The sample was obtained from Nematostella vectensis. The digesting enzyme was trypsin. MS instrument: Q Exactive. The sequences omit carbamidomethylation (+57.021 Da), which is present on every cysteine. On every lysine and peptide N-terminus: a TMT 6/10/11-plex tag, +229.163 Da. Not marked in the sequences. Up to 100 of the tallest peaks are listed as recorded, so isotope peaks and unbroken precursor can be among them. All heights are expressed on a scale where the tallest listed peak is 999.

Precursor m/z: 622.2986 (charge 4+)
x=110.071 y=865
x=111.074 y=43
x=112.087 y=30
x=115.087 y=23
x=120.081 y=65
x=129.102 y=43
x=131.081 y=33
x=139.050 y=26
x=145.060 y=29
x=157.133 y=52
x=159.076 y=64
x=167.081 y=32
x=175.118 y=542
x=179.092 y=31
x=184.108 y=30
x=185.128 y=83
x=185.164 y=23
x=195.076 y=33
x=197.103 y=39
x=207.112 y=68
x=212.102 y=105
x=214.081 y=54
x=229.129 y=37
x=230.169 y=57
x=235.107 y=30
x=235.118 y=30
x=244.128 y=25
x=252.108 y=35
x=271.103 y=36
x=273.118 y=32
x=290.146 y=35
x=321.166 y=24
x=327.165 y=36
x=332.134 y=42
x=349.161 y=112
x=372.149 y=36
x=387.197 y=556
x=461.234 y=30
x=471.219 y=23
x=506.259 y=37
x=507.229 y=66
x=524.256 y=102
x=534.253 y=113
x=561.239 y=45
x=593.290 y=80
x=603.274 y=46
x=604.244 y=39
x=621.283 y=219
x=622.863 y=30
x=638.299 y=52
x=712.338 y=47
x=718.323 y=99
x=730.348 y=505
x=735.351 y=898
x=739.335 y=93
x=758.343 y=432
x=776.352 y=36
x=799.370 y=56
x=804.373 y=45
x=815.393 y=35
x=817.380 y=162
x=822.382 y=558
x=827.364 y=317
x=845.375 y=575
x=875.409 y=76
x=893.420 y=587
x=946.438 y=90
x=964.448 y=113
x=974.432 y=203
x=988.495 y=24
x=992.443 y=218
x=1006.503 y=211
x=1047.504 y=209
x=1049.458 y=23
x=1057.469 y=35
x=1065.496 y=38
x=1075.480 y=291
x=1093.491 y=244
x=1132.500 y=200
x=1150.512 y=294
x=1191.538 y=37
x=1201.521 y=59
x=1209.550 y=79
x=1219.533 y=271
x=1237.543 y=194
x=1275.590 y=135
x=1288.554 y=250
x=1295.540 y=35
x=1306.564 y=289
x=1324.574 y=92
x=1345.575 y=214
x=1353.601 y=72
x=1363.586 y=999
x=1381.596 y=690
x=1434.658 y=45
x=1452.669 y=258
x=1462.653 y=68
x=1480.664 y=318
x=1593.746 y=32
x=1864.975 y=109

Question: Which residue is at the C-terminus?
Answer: R (arginine).

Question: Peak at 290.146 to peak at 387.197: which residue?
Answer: The interval measures 97.051 and matches proline (P), residue mass 97.053.

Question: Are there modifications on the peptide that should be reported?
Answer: No modification to report.

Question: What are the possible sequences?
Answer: SGCSHSFTGSSGVIASPNHPDR, 99%

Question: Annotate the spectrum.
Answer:
mz,ion
175.118,y1
290.146,y2
387.197,y3
524.256,y4
638.299,y5
735.351,y6
822.382,y7
893.420,y8
1006.503,y9
534.253,b3
758.343,b5
845.375,b6
992.443,b7
1093.491,b8
1150.512,b9
1237.543,b10
1324.574,b11
1381.596,b12
1480.664,b13
1593.746,b14
273.118,y2-NH3
507.229,y4-NH3
718.323,y6-NH3
804.373,y7-H2O
875.409,y8-H2O
988.495,y9-H2O
603.274,b4-H2O
827.364,b6-H2O
974.432,b7-H2O
1075.480,b8-H2O
1132.500,b9-H2O
1219.533,b10-H2O
1306.564,b11-H2O
1363.586,b12-H2O
1462.653,b13-H2O
506.259,a3
730.348,a5
817.380,a6
964.448,a7
1065.496,a8
1209.550,a10
1353.601,a12
1452.669,a13
131.081,internal TG-CO
145.060,internal GS
157.133,internal IA-CO
159.076,internal TG
184.108,internal PN-CO
185.128,internal IA
207.112,internal SF-CO
212.102,internal PN
235.107,internal SF
235.118,internal HP
244.128,internal SGV
252.108,internal NH
349.161,internal PNH
561.239,internal PNHPD
110.071,imm H
112.087,imm R-NH3
120.081,imm F
230.169,intact tag
111.074,imm H 13C

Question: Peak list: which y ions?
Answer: y1, y2, y3, y4, y5, y6, y7, y8 and y9.

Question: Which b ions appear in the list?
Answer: b3, b5, b6, b7, b8, b9, b10, b11, b12, b13 and b14.

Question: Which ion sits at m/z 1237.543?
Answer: m/z 1237.543 represents b10, namely the first 10 residues (SGCSHSFTGS), charge 1+.

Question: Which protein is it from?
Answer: Uncharacterized protein (NEMVEDRAFT_v1g163197, A7RVK5), residues 75 to 96.